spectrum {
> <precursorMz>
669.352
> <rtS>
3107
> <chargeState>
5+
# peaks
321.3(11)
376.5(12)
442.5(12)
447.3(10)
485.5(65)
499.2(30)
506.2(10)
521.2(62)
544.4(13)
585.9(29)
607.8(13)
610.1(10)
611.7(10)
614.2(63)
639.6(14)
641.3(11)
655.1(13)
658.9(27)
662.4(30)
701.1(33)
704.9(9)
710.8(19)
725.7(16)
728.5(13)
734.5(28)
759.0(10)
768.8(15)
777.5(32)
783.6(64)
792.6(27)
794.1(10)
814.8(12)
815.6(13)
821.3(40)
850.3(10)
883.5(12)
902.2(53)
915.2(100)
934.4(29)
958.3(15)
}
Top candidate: (tmt)-ELNSPILFAFSHLESSDGEAGRDPPAK(tmt) (confidence 99%)
Mods: a TMT 6/10/11-plex tag on the N-terminus and a TMT 6/10/11-plex tag on K27; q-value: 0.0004; Protein match: Adhesion G protein-coupled receptor E5 (ADGRE5, P48960); Location: 457-483; Order taken from the database: E1-I6, L7-L13, S16-A20, G21-D23, A26-K27
Peak assignments: 321.3 [y4++], 447.3 [y2], 485.5 [y7++], 506.2 [y13+++], 544.4 [y3], 641.3 [y4], 850.3 [b13++], 883.5 [b6], 958.3 [b15++]

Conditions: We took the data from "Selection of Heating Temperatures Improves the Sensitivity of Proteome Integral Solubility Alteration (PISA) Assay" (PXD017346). Sampled organism(s): Homo sapiens. Conditions of this sample: material: cell line lysate. Proteins were subjected to digestion with trypsin. How were the spectra acquired? On Orbitrap Fusion, using CID. Fragment m/z values are accurate only to about 0.5.